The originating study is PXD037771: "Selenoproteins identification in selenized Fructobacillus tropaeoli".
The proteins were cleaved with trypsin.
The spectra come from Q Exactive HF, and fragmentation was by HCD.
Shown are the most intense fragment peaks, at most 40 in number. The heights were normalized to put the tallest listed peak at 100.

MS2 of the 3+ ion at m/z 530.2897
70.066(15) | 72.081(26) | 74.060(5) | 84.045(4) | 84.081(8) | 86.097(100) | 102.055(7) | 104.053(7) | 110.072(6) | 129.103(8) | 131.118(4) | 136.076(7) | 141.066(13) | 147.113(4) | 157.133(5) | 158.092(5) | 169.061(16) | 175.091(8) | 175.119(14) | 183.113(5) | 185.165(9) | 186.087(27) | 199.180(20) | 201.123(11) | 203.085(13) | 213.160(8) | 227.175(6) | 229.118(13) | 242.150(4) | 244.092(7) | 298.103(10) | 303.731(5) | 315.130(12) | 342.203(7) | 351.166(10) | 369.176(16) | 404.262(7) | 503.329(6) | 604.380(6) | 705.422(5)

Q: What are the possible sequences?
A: ANEVLLDETTVTKR (0.99)

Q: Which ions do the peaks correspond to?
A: 72.081 [imm(V)], 74.060 [imm(T)], 84.045 [imm(E-H2O)], 84.081 [imm(K-NH3)], 86.097 [imm(L/I)], 102.055 [imm(E)], 158.092 [a2], 169.061 [b2-NH3], 175.119 [y1], 183.113 [internal-TV-H2O], 185.165 [internal-VL-CO], 186.087 [b2], 199.180 [internal-LL-CO], 201.123 [internal-TV], 213.160 [internal-VL], 227.175 [internal-LL], 229.118 [internal-EV], 244.092 [internal-NE], 298.103 [b3-NH3], 315.130 [b3], 342.203 [internal-EVL], 404.262 [y3], 503.329 [y4], 604.380 [y5], 705.422 [y6]

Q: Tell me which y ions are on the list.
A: y1, y3, y4, y5 and y6.

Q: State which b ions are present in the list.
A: b2 and b3.

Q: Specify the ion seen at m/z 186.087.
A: You are looking at b2 at m/z 186.087, which corresponds to the first 2 residues (AN), charge 1+.

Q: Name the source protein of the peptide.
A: Peptide ABC transporter ATPase (FTRO_0050440, A0A3F3GZX4), residues 391 to 404.